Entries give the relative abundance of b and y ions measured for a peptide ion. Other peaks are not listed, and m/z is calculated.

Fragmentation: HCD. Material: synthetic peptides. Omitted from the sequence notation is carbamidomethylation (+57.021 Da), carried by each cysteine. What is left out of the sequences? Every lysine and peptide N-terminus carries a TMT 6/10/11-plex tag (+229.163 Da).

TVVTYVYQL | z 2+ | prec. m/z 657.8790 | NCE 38
132.102 (7%) "y1"
260.160 (11%) "y2"
331.218 (12%) "b1"
423.224 (2%) "y3"
430.286 (26%) "b2"
529.355 (28%) "b3"
630.402 (84%) "b4"
793.466 (100%) "b5"
892.534 (61%) "b6"
1055.597 (7%) "b7"

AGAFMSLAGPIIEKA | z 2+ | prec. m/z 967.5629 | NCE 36
301.207 (30%) "b1"
358.229 (20%) "b2"
429.266 (57%) "b3"
447.313 (62%) "y2"
576.334 (100%) "b4"
689.440 (31%) "y4"
707.375 (44%) "b5"
753.434 (5%) "y12^2+"
794.407 (55%) "b6"
899.576 (38%) "y6"
907.491 (51%) "b7"
923.039 (32%) "b14^2+"
956.598 (69%) "y7"
978.528 (56%) "b8"
1027.635 (40%) "y8"
1035.549 (41%) "b9"
1140.719 (17%) "y9"
1227.751 (31%) "y10"
1245.686 (16%) "b11"
1358.792 (24%) "y11"
1487.813 (10%) "b13"
1505.860 (9%) "y12"

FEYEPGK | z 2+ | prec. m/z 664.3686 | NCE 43
376.276 (22%) "y1"
377.239 (30%) "b1"
433.297 (11%) "y2"
506.281 (65%) "b2"
530.350 (100%) "y3"
659.393 (10%) "y4"
669.345 (28%) "b3"
798.387 (30%) "b4"
822.456 (6%) "y5"
895.440 (2%) "b5"
951.498 (4%) "y6"

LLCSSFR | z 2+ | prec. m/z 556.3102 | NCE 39
175.119 (100%) "y1"
322.187 (13%) "y2"
343.254 (69%) "b1"
409.219 (7%) "y3"
456.338 (44%) "b2"
496.251 (11%) "y4"
616.369 (27%) "b3"
656.282 (20%) "y5"
703.401 (28%) "b4"
769.366 (38%) "y6"
790.433 (42%) "b5"

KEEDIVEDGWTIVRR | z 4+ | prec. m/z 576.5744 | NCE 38
175.119 (67%) "y1"
215.648 (2%) "y3^2+"
272.190 (6%) "y4^2+"
294.218 (17%) "b1^2+"
322.714 (8%) "y5^2+"
331.220 (3%) "y2"
358.739 (13%) "b2^2+"
415.753 (4%) "y6^2+"
423.260 (8%) "b3^2+"
430.288 (10%) "y3"
444.264 (100%) "y7^2+"
480.774 (98%) "b4^2+"
501.778 (12%) "y8^2+"
537.316 (45%) "b5^2+"
543.373 (10%) "y4"
586.850 (32%) "b6^2+"
587.428 (3%) "b1"
615.833 (4%) "y10^2+"
644.420 (16%) "y5"
651.371 (27%) "b7^2+"
672.375 (18%) "y11^2+"
708.885 (59%) "b8^2+"
710.393 (24%) "b14^3+"
729.889 (5%) "y12^2+"
737.396 (35%) "b9^2+"
794.410 (4%) "y13^2+"
887.521 (4%) "y7"
960.540 (7%) "b4"

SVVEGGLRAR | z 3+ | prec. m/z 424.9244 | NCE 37
175.119 (35%) "y1"
201.632 (2%) "y3^2+"
246.156 (15%) "y2"
286.685 (4%) "y5^2+"
315.196 (64%) "y6^2+"
317.202 (35%) "b1"
379.716 (4%) "y7^2+"
402.257 (3%) "y3"
416.271 (100%) "b2"
429.251 (14%) "y8^2+"
478.785 (13%) "y9^2+"
514.309 (7%) "b8^2+"
515.341 (53%) "y4"
549.827 (7%) "b9^2+"
572.363 (3%) "y5"
629.384 (16%) "y6"
644.382 (17%) "b4"
701.403 (11%) "b5"
758.425 (29%) "y7"
857.495 (12%) "y8"
871.509 (2%) "b7"

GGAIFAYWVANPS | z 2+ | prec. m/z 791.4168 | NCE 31
203.103 (93%) "y2"
317.146 (7%) "y3"
388.183 (2%) "y4"
415.250 (3%) "b3"
528.334 (12%) "b4"
675.403 (17%) "b5"
746.440 (53%) "b6"
909.503 (100%) "b7"
1095.583 (26%) "b8"
1194.651 (16%) "b9"
1265.688 (14%) "b10"
1379.731 (10%) "b11"

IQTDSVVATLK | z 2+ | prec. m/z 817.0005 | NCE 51
343.254 (93%) "b1"
376.276 (47%) "y1"
471.313 (48%) "b2"
489.360 (14%) "y2"
572.361 (11%) "b3"
590.407 (8%) "y3"
661.445 (5%) "y4"
687.387 (100%) "b4"
760.513 (1%) "y5"
774.419 (43%) "b5"
873.488 (11%) "b6"
972.556 (4%) "b7"

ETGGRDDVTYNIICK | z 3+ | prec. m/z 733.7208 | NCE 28
268.657 (2%) "y2^2+"
325.199 (5%) "y3^2+"
359.213 (9%) "b1"
365.706 (5%) "b5^2+"
376.276 (20%) "y1"
423.219 (22%) "b6^2+"
460.260 (2%) "b2"
480.733 (100%) "b7^2+"
530.267 (9%) "b8^2+"
536.306 (60%) "y2"
580.791 (10%) "b9^2+"
649.390 (54%) "y3"
662.323 (12%) "b10^2+"
719.344 (90%) "b11^2+"
762.474 (9%) "y4"
775.886 (45%) "b12^2+"
832.428 (24%) "b13^2+"
870.451 (4%) "y13^2+"
876.517 (12%) "y5"
912.443 (5%) "b14^2+"
920.975 (11%) "y14^2+"
960.458 (2%) "b7"
1039.581 (4%) "y6"
1140.628 (4%) "y7"
1239.697 (10%) "y8"

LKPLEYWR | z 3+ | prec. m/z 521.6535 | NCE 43
175.119 (77%) "y1"
343.254 (35%) "b1"
350.760 (43%) "b2^2+"
361.198 (9%) "y2"
399.286 (5%) "b3^2+"
455.828 (33%) "b4^2+"
520.349 (100%) "b5^2+"
524.262 (37%) "y3"
601.881 (19%) "b6^2+"
610.853 (28%) "y7^2+"
653.304 (9%) "y4"
700.512 (7%) "b2"
766.388 (6%) "y5"
863.441 (43%) "y6"
1039.692 (4%) "b5"

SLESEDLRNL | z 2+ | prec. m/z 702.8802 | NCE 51
132.102 (4%) "y1"
246.145 (11%) "y2"
317.202 (100%) "b1"
402.246 (81%) "y3"
430.286 (37%) "b2"
515.330 (37%) "y4"
559.329 (46%) "b3"
630.357 (2%) "y5"
646.361 (18%) "b4"
775.404 (9%) "b5"
846.432 (1%) "y7"
890.430 (20%) "b6"
975.474 (2%) "y8"
1003.515 (2%) "b7"

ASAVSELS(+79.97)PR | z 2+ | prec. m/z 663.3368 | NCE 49
175.119 (100%) "y1"
272.172 (90%) "y2"
301.207 (42%) "b1"
388.239 (63%) "b2"
459.276 (100%) "b3"
558.345 (60%) "b4"
645.377 (37%) "b5"
774.419 (13%) "b6"